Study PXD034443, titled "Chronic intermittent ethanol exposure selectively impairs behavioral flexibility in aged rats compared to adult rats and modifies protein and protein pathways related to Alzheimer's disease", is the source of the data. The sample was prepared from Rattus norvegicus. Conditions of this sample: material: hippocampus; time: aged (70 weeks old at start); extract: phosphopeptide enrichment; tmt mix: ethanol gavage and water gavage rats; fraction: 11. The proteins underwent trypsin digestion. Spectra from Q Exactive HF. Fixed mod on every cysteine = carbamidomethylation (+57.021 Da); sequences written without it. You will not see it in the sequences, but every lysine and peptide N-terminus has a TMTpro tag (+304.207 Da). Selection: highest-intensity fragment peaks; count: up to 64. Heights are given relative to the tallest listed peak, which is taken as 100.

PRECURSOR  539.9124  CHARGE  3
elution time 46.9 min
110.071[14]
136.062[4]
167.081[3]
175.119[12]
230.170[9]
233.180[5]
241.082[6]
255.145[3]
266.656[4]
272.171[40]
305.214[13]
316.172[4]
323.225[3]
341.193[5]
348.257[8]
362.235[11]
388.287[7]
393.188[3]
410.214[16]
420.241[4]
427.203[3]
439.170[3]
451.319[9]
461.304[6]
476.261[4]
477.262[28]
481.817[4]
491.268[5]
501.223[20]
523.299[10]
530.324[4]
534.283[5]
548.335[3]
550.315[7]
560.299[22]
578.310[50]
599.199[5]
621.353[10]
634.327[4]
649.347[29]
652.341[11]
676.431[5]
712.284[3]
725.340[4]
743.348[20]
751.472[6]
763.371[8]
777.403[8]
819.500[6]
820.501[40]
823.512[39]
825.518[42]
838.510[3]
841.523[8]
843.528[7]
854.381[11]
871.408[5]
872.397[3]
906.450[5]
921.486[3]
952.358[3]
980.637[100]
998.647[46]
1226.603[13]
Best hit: GDTAQEICS[+79.9663]PR
Estimated probability: 99%
Chemical formula: C56[13C]7H106N17[15N]2O26PS; Error: -2.3 ppm; Intensity explained: 37%; Bond coverage: 10 of 10; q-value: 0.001; Taxon: Rattus norvegicus; Observed mass: 1616.715 Da; Order not fixed by the main ion series: none
Fragment matches: 175.119: y1, 272.171: y2, 439.170: y3, 599.199: y4, 712.284: y5, 362.235: b1, 477.262: b2, 578.310: b3, 649.347: b4, 777.403: b5, 906.450: b6, 255.145: y2-NH3, 341.193: y3-H3PO4, 501.223: y4-H3PO4, 743.348: y6-H3PO4, 871.408: y7-H3PO4, 952.358: y7-NH3, 560.299: b3-H2O, 550.315: a3, 621.353: a4, 305.214: tag ion